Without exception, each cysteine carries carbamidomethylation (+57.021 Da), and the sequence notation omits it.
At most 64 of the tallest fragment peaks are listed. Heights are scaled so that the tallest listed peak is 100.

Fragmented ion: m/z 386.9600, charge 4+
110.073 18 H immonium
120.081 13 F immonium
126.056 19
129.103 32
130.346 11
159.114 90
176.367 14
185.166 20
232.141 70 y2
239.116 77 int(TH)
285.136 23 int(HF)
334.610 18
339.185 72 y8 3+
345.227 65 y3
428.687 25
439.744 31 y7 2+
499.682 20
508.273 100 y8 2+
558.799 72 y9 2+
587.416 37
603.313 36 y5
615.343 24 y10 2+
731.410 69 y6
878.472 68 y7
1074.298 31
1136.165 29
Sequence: ESVITHFKEEIGR [99%]
Formula: C68H109N19O22 | Monoisotopic mass: 1543.7995 Da | Explained intensity: 68% | Cleavages seen: 8 of 12 | Source protein: Tax1-binding protein 1 (TAX1BP1, Q86VP1) | Order not fixed by the main ion series: E1-V3, G12-R13

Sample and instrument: Source organism: Homo sapiens. The peptides result from digestion with trypsin. The data were collected using HCD fragmentation.